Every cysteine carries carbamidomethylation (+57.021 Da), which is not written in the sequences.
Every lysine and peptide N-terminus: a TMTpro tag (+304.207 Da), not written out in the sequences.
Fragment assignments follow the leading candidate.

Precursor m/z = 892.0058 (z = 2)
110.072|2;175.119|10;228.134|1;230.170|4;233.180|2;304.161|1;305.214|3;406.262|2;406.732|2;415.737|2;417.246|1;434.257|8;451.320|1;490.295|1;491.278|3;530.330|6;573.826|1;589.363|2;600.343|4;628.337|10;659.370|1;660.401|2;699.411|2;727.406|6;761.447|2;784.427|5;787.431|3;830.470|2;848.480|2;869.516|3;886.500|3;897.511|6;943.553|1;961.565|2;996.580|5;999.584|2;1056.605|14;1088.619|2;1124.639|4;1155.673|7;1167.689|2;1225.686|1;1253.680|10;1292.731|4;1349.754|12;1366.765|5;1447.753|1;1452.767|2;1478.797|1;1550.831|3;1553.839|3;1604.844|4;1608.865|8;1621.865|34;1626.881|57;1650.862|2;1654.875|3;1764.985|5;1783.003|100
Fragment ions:
  175.119 y1 +R
  304.161 y2 +E
  417.246 y3 +L
  530.330 y4 +L
  659.370 y5 +E
  787.431 y6 +Q
  886.500 y7 +V
  999.584 y8 +L
  1056.605 y9 +G
  1155.673 y10 +V
  1292.731 y11 +H
  1349.754 y12 +G
  434.257 b1 +E
  491.278 b2 +G
  628.337 b3 +H
  727.406 b4 +V
  784.427 b5 +G
  897.511 b6 +L
  996.580 b7 +V
  1124.639 b8 +Q
  1253.680 b9 +E
  1366.765 b10 +L
  406.262 a1
  600.343 a3
  699.411 a4
  869.516 a6
  1225.686 a9
  1783.003 p
  110.072 H immonium
  305.214 tag ion
Interpretation: EGHVGLVQELLER 0.99
Modified residues: only the fixed ones; Elemental formula: C72[13C]7H132N20[15N]2O24; Monoisotopic mass: 1781.9960 Da; Precursor error: +0.6 ppm; Intensity explained: 61%; Bond coverage: 12 of 12; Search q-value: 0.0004; From protein: Ankyrin-2-like (LOC103054005, A0A9F2QYI6); Protein positions: 91-103; Precursor neutral mass: 1781.997 Da; Order not shown by the fragments: none

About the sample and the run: The material is from Python bivittatus. Sample details: material: heart ventricle tissue; mixed: pooled feeding timepoints (TMT multiplex). Digestion was done with trypsin. The mass spectrometer used for acquisition was Q Exactive HF-X. Where isotope peaks gave a fragment's charge, it was converted to its singly charged m/z.